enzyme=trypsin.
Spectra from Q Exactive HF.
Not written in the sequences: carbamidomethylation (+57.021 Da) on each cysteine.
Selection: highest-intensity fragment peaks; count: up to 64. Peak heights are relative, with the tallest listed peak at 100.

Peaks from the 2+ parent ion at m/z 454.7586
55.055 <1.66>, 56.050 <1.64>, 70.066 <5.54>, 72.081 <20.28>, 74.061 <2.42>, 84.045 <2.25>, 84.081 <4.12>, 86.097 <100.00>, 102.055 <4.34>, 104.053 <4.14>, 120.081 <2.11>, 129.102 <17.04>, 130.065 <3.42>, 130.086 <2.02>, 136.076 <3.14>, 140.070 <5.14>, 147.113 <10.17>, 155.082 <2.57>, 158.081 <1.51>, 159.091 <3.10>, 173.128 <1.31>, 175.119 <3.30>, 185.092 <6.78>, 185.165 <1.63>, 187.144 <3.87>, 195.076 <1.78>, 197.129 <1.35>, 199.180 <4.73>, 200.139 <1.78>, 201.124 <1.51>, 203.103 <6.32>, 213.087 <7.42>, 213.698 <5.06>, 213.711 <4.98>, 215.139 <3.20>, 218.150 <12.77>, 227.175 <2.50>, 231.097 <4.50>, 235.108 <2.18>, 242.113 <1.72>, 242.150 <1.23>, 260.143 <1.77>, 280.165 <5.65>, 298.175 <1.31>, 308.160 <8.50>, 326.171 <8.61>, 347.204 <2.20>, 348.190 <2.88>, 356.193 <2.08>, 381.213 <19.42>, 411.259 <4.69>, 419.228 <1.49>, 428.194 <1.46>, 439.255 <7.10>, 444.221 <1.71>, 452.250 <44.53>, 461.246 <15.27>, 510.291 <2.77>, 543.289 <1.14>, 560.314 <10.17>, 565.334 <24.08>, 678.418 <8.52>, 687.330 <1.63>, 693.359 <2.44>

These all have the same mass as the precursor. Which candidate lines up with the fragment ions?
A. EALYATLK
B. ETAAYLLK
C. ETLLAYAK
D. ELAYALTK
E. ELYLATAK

C fits best. The matched b and y ions number 2 for A, 3 for B, 7 for C, 2 for D and 2 for E.

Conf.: high, 99%
Fragment assignments:
imm. T: 74.061
imm. E-H2O: 84.045
imm. K-NH3: 84.081
imm. L/I: 86.097
a(1)+: 102.055
y(1)-H2O+: 129.102
y(1)-NH3+: 130.086
imm. Y: 136.076
y(1)+: 147.113
int(TL-CO): 187.144
int(TL-H2O): 197.129
int(LL-CO): 199.180
y(2)-H2O+: 200.139
y(2)-NH3+: 201.124
a(2)+: 203.103
b(2)-H2O+: 213.087
int(TL): 215.139
y(2)+: 218.150
int(LL): 227.175
b(2)+: 231.097
int(AY): 235.108
b(3)-H2O+: 326.171
int(LAY): 348.190
y(3)+: 381.213
int(LAYA): 419.228
b(4)-H2O+: 439.255
y(4)+: 452.250
b(5)-H2O+: 510.291
y(5)+: 565.334
y(6)+: 678.418